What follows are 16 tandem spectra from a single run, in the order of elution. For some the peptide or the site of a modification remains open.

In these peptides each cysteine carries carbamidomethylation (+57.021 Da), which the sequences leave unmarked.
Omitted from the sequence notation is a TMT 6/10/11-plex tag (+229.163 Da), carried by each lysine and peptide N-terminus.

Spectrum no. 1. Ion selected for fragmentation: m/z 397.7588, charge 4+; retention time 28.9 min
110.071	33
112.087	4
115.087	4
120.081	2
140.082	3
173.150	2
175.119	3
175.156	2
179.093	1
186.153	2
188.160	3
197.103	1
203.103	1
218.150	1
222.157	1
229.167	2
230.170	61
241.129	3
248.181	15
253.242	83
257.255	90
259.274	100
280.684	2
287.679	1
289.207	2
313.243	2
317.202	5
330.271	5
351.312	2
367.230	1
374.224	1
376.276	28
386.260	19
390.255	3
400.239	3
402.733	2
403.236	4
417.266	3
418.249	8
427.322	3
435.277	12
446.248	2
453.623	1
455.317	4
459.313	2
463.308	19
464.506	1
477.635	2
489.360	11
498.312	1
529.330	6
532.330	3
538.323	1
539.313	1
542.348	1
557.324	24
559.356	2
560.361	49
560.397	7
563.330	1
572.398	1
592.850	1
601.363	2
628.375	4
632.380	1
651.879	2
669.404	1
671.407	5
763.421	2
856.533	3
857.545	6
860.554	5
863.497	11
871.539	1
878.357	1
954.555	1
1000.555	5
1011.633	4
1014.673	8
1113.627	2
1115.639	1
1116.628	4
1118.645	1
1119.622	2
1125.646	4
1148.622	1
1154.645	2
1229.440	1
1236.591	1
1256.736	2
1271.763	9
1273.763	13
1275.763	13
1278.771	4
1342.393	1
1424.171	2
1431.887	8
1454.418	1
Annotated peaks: [(376.276, "y1 +K"), (463.308, "y2 +S"), (560.361, "y3 +P"), (280.684, "y3++"), (459.313, "y4++ +K"), (1014.673, "y5 +P"), (317.202, "b1 +S"), (418.249, "b2 +T"), (287.679, "b3++ +R"), (671.407, "b4 +P"), (542.348, "y3-H2O"), (400.239, "b2-H2O"), (557.324, "b3-NH3"), (1011.633, "b5-NH3"), (289.207, "a1"), (390.255, "a2"), (112.087, "imm(R-NH3)"), (230.170, "tag ion")]
Candidate peptides:
#1 STRPKPSK, probability 99%
PTMs: only the fixed ones; Calculated monoisotopic mass: 1587.0077 Da; Explained intensity: 29%; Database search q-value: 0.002; Taxon: Mytilus galloprovincialis

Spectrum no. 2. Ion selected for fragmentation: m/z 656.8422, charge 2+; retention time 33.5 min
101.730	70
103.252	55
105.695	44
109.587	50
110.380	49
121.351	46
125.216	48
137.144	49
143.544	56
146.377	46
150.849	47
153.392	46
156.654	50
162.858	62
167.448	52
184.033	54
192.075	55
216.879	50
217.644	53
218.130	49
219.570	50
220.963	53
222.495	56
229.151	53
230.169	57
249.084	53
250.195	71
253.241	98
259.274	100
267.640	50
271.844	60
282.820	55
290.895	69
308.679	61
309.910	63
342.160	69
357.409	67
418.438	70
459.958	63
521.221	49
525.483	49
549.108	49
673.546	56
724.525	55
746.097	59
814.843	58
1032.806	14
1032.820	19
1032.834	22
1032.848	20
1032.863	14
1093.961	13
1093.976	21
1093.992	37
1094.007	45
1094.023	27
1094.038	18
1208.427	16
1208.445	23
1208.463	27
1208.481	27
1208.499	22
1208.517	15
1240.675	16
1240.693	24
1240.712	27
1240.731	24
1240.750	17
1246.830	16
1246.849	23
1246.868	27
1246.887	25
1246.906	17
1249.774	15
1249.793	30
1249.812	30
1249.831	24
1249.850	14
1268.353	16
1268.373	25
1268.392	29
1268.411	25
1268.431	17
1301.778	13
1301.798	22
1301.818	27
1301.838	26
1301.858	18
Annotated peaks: no ion series assigned
Candidate peptides: no peptide assigned

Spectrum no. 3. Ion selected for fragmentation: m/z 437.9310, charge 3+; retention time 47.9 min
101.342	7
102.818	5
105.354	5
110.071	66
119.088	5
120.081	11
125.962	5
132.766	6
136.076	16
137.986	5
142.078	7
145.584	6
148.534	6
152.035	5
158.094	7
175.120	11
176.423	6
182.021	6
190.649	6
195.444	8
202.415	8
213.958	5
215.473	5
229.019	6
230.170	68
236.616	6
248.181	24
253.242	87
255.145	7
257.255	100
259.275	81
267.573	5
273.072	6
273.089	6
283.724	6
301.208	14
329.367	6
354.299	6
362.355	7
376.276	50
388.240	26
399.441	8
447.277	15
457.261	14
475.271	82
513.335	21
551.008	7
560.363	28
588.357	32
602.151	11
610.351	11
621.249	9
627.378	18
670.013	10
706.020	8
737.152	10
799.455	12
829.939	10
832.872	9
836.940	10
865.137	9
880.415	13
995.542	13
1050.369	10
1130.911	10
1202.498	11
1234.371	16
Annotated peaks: [(376.276, "y1 +K"), (513.335, "y2 +H"), (627.378, "y3 +N"), (301.208, "b1 +A"), (388.240, "b2 +S"), (475.271, "b3 +S"), (588.357, "b4 +L"), (799.455, "b6 +PN"), (610.351, "y3-NH3"), (457.261, "b3-H2O"), (447.277, "a3"), (560.363, "a4"), (110.071, "imm(H)"), (230.170, "tag ion")]
Candidate peptides:
#1 ASSLPNHK, probability 98%
PTMs: only the fixed ones; Calculated monoisotopic mass: 1310.7712 Da; Explained intensity: 40%; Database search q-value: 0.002; Taxon: Mytilus galloprovincialis

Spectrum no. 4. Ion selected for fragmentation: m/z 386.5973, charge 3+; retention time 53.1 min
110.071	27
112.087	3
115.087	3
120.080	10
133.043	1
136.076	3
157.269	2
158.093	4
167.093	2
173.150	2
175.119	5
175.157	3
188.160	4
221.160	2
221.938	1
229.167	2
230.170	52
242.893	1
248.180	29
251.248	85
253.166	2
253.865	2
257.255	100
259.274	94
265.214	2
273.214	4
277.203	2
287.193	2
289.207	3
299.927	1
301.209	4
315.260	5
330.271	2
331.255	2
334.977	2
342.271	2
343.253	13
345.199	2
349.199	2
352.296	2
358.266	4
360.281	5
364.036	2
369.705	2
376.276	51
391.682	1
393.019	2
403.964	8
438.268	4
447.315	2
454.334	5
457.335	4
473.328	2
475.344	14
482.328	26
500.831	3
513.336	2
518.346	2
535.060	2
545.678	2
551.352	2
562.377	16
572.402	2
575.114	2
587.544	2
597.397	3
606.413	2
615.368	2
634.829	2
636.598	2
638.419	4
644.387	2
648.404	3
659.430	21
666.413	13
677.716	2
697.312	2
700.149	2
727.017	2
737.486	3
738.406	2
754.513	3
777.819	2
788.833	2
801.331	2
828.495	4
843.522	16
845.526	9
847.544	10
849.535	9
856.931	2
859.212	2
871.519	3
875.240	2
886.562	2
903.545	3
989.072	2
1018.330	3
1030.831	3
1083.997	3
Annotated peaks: no ion series assigned
Candidate peptides: not identified

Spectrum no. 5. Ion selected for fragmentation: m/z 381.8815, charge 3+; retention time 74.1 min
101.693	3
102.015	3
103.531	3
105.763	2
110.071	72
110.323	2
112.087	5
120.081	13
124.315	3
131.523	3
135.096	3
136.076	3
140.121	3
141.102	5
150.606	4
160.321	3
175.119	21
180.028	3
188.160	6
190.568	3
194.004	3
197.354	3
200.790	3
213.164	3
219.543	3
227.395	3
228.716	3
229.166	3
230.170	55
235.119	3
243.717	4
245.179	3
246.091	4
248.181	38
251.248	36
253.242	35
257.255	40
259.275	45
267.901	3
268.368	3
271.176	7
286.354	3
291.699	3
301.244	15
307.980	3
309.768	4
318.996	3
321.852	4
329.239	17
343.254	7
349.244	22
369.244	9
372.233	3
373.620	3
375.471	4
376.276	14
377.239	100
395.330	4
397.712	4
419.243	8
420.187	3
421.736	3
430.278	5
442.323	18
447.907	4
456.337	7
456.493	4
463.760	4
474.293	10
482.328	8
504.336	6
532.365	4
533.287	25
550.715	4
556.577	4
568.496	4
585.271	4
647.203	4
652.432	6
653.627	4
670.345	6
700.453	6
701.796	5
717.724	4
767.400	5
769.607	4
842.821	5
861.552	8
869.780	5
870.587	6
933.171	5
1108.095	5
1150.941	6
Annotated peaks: [(175.119, "y1 +R"), (419.243, "y3 +MI"), (533.287, "y4 +N"), (670.345, "y5 +H"), (767.400, "y6 +P"), (377.239, "b1 +F"), (474.293, "b2 +P"), (271.176, "y2-NH3"), (349.244, "a1"), (110.071, "imm(H)"), (112.087, "imm(R-NH3)"), (120.081, "imm(F)"), (230.170, "tag ion")]
Candidate peptides:
#1 FPHNMIR, probability 70%

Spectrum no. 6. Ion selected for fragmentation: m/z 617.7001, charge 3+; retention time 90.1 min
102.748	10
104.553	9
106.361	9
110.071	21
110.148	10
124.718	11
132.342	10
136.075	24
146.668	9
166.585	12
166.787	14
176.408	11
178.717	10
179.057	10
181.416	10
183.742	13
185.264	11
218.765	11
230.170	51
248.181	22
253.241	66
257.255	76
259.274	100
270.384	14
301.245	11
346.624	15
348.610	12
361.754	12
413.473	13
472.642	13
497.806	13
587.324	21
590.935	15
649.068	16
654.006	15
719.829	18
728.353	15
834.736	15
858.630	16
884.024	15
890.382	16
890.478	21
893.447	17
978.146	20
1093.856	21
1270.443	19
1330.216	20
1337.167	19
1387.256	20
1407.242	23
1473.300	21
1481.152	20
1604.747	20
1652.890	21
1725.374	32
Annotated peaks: no ion series assigned
Candidate peptides: unidentified

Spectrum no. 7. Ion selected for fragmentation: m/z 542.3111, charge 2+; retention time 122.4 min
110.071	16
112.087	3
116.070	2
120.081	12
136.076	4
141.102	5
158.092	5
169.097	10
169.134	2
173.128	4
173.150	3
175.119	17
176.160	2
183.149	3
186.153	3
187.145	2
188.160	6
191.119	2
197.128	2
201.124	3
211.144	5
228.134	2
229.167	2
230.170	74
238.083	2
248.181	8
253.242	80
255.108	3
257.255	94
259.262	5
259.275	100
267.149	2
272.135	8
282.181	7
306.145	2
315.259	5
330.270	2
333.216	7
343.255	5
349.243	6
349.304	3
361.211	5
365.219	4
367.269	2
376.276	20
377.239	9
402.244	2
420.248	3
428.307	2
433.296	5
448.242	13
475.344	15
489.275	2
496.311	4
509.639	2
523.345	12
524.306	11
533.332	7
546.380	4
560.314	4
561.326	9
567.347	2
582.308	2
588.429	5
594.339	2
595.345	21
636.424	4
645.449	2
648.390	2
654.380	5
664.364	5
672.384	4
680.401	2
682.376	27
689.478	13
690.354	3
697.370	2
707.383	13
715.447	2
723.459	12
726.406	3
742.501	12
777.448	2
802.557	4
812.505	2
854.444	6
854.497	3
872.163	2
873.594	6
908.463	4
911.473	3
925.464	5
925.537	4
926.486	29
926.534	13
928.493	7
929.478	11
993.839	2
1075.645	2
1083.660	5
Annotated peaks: [(175.119, "y1 +R"), (402.244, "y3 +LN"), (489.275, "y4 +S"), (560.314, "y5 +A"), (707.383, "y6 +F"), (377.239, "b1 +F"), (524.306, "b2 +F"), (595.345, "b3 +A"), (682.376, "b4 +S"), (158.092, "y1-NH3"), (272.135, "y2-NH3"), (690.354, "y6-NH3"), (664.364, "b4-H2O"), (777.448, "b5-H2O"), (349.243, "a1"), (496.311, "a2"), (567.347, "a3"), (654.380, "a4"), (112.087, "imm(R-NH3)"), (120.081, "imm(F)"), (230.170, "tag ion")]
Candidate peptides:
#1 FFASLNR, probability 60%

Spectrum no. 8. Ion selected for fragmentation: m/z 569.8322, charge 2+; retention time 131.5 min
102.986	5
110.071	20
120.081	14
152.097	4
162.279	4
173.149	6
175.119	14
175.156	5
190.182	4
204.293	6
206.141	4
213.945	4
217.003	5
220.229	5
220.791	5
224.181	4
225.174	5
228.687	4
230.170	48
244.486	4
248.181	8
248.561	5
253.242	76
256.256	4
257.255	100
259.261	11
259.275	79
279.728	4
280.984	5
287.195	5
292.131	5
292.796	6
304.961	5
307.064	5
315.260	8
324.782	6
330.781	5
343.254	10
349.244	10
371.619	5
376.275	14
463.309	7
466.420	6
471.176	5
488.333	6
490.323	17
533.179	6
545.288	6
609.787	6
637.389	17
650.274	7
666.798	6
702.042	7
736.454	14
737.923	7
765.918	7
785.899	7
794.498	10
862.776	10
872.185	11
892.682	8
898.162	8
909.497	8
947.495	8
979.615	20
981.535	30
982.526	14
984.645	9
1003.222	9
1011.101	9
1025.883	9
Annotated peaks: [(175.119, "y1 +R"), (343.254, "b1 +L"), (490.323, "b2 +F"), (637.389, "b3 +F"), (736.454, "b4 +V"), (315.260, "a1"), (120.081, "imm(F)"), (230.170, "tag ion")]
Candidate peptides:
#1 LFFVNNR, probability 30%

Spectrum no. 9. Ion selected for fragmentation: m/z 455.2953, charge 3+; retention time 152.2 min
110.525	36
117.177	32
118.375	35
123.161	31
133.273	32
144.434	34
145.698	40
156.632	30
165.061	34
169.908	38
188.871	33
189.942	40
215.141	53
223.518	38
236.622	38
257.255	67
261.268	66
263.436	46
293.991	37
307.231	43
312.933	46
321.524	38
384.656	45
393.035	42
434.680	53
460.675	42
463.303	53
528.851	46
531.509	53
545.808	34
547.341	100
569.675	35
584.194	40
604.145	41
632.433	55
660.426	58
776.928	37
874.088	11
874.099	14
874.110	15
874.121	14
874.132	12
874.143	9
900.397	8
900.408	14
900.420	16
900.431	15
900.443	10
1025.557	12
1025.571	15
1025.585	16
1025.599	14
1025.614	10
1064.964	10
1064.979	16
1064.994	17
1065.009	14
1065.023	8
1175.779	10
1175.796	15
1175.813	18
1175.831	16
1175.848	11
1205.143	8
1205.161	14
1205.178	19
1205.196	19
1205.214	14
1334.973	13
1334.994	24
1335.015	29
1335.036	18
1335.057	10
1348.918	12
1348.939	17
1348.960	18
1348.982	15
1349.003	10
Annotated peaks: no ion series assigned
Candidate peptides: no peptide assigned

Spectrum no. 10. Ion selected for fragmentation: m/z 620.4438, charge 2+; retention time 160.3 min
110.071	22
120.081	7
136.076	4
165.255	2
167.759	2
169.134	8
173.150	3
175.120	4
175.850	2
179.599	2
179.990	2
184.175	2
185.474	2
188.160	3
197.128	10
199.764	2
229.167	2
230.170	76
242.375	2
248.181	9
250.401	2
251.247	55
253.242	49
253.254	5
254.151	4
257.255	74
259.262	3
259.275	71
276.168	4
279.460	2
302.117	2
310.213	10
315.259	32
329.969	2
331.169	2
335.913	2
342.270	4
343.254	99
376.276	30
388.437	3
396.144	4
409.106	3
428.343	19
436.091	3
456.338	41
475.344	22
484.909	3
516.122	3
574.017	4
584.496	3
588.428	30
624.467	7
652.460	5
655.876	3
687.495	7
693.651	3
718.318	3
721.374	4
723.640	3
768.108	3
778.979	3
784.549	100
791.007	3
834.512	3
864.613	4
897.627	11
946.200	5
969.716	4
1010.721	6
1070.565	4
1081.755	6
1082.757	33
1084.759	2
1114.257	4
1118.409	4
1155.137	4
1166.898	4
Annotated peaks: [(376.276, "y1 +K"), (475.344, "y2 +V"), (588.428, "y3 +L"), (687.495, "y4 +V"), (784.549, "y5 +P"), (897.627, "y6 +I"), (343.254, "b1 +L"), (456.338, "b2 +I"), (652.460, "b4 +PV"), (864.613, "b6 +LV"), (315.259, "a1"), (428.343, "a2"), (624.467, "a4"), (169.134, "internal PV-CO"), (197.128, "internal PV"), (310.213, "internal IPV"), (230.170, "tag ion")]
Candidate peptides:
#1 LIPVLVK, probability 30%
#2 LLPVIVK, probability 30%
#3 IIPVLVK, probability 30%
I/L variants: identical fragment masses.

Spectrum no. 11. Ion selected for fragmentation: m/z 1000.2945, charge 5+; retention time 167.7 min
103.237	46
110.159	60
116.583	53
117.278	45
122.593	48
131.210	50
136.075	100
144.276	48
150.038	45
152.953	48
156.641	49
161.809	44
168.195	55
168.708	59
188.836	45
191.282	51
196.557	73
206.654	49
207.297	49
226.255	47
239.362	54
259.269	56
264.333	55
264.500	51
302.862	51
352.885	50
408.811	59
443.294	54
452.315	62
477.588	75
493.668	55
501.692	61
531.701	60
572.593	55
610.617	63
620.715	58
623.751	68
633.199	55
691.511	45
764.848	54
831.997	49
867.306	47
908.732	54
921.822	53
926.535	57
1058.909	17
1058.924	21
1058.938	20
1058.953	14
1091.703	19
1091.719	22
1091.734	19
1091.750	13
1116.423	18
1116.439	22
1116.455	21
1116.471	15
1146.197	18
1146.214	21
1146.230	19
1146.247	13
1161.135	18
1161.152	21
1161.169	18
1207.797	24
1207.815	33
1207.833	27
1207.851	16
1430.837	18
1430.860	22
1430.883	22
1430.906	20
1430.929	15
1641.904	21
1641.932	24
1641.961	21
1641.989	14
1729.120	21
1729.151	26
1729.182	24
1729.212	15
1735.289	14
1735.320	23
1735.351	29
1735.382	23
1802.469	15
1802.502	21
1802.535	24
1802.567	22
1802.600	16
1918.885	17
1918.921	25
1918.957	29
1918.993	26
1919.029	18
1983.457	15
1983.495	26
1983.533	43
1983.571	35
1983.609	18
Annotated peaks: no ion series assigned
Candidate peptides: not identified

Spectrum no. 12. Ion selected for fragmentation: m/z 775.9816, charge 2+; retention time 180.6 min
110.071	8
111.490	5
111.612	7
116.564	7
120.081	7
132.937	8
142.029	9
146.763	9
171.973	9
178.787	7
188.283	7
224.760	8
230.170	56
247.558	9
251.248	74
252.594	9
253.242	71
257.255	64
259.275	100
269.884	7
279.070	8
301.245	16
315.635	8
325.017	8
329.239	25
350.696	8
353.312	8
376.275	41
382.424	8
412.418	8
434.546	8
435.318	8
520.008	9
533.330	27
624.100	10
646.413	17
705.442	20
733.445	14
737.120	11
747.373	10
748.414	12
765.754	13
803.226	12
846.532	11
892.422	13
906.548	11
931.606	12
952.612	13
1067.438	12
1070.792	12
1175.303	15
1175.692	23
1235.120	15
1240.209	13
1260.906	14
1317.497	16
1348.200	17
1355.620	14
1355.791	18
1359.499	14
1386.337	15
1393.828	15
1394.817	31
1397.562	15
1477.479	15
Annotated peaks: [(376.275, "y1 +K"), (705.442, "y4 +ITD"), (329.239, "b1 +V"), (533.330, "b3 +FG"), (646.413, "b4 +I"), (733.445, "b5 +S"), (846.532, "b6 +L"), (1175.692, "b9 +ITD"), (301.245, "a1"), (120.081, "imm(F)"), (230.170, "tag ion")]
Candidate peptides:
#1 VFGISLITDK, probability 75%

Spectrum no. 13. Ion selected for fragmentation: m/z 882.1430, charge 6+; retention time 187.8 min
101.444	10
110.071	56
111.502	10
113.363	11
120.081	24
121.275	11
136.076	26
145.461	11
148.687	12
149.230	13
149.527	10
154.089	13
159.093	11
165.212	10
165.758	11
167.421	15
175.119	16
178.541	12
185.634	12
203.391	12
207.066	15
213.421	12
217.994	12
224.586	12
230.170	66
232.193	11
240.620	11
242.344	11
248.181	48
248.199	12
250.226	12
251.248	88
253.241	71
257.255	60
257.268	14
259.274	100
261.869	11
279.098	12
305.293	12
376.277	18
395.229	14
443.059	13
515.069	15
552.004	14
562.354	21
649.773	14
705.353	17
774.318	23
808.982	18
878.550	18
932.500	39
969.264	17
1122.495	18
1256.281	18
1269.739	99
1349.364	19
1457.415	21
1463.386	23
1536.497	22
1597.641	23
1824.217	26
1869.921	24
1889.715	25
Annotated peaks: no ion series assigned
Candidate peptides: unknown

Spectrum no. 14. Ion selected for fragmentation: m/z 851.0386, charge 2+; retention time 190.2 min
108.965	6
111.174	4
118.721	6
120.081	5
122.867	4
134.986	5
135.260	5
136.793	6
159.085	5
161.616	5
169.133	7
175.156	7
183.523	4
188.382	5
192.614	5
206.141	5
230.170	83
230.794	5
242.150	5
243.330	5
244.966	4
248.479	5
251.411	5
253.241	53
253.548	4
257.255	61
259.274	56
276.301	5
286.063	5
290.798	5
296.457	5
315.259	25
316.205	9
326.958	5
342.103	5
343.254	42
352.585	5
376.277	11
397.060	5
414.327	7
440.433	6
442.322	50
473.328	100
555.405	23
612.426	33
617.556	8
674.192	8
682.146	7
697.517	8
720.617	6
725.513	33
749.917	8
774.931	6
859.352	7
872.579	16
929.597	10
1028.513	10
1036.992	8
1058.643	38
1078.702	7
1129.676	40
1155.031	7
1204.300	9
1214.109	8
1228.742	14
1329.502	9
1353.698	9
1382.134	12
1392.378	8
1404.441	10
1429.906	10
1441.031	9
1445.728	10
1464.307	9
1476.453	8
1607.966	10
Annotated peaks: no ion series assigned
Candidate peptides: not identified

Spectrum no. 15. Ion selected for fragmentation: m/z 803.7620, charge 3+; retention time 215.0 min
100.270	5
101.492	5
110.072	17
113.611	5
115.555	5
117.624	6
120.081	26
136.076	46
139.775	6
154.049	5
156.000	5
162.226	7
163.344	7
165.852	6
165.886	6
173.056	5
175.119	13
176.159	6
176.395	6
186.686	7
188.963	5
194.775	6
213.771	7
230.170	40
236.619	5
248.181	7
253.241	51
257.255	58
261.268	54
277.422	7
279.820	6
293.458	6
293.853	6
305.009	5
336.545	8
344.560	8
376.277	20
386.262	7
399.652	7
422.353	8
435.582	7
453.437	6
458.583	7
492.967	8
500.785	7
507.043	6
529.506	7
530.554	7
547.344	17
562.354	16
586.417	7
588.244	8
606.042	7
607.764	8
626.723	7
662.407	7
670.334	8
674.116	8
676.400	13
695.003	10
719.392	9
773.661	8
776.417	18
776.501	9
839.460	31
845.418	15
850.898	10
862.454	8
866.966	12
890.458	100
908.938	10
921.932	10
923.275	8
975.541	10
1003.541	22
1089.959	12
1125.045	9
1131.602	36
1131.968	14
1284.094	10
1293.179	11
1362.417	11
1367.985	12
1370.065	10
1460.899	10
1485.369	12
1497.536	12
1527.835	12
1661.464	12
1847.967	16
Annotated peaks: [(376.277, "y1 +K"), (562.354, "y2 +W"), (676.400, "y3 +N"), (839.460, "y4 +Y"), (547.344, "b3 +FGI"), (719.392, "b5 +GD"), (776.417, "b6 +G"), (890.458, "b7 +N"), (1003.541, "b8 +L"), (1131.602, "b9 +Q"), (975.541, "a8"), (120.081, "imm(F)"), (136.076, "imm(Y)"), (230.170, "tag ion")]
Candidate peptides:
#1 FGIGDGNLQYYLYNWK, probability 98%
PTMs: only the fixed ones; Calculated monoisotopic mass: 2408.2571 Da; Explained intensity: 35%; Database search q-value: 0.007; Taxon: Mytilus galloprovincialis

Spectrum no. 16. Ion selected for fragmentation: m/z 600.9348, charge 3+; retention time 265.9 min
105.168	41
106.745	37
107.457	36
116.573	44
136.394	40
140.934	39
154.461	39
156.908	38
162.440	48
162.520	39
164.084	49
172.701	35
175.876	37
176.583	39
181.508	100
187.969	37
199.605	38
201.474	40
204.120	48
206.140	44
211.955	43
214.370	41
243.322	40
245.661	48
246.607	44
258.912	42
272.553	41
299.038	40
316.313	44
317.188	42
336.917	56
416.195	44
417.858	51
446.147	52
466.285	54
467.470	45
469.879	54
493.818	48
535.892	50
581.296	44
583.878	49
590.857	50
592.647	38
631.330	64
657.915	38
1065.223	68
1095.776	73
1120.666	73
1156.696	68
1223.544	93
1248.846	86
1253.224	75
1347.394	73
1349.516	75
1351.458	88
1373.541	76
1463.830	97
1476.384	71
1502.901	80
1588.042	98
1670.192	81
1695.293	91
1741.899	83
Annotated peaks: no ion series assigned
Candidate peptides: no peptide assigned

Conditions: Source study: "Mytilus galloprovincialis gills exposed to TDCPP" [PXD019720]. The analysed material came from Mytilus galloprovincialis. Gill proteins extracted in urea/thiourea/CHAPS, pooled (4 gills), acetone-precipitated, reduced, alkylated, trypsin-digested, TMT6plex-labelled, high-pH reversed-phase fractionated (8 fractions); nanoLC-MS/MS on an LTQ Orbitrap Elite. Conditions of this sample: run type: fraction series; material: gills; mixed conditions: control, solvent control (acetone) and TDCPP 10 µg/L at 7 and 28 days; extract: high pH reversed-phase peptide fraction; fraction: fraction 8. Enzymatic digestion was performed using trypsin. The measurements were made on LTQ Orbitrap Elite.